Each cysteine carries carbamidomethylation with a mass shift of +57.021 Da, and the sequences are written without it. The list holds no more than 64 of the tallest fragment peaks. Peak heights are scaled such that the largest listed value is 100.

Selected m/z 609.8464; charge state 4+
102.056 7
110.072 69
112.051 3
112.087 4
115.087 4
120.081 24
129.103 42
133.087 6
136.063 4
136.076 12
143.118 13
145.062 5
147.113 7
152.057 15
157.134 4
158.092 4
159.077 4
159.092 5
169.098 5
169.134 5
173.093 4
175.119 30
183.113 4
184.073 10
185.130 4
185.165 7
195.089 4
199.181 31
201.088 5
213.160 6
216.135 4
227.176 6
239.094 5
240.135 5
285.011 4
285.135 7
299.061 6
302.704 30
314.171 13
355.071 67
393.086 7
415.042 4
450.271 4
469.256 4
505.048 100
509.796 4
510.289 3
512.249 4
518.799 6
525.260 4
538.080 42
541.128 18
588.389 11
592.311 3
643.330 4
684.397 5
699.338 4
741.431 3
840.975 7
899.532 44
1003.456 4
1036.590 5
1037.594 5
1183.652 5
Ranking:
1) LLGSGSAGIAELAIFHPVDTIAKR, 0.90
Calculated monoisotopic mass: 2435.3536 Da
Share of listed intensity explained: 37%
Bonds covered: 8 of 23
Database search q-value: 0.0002
Source protein: Mitochondrial carrier protein (NCU03561, Q1K4V9)
Organism: Neurospora crassa
Residues whose order the peaks leave open: G3-I9, A10-L12, A13-I14, P17-D19, T20-K23
Peak assignments:
| m/z | ion |
|---|---|
| 175.12 | y1 |
| 588.39 | y5 |
| 899.53 | y8 |
| 450.27 | y8^2 |
| 1036.59 | y9 |
| 518.80 | y9^2 |
| 1183.65 | y10 |
| 684.40 | y12^2 |
| 840.98 | y15^2 |
| 227.18 | b2 |
| 158.09 | y1-NH3 |
| 509.80 | y9-H2O^2 |
| 510.29 | y9-NH3^2 |
| 199.18 | a2 |
| 314.17 | int IAE |
| 469.26 | int AIFH |
| 102.06 | imm. E |
| 110.07 | imm. H |
| 112.09 | imm. R-NH3 |
| 120.08 | imm. F |
| 1037.59 | y9 isotope |

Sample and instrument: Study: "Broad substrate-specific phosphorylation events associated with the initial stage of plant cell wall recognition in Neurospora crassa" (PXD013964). Organism(s): Neurospora crassa. Peptides were produced with trypsin as the protease. The instrument used was Q Exactive.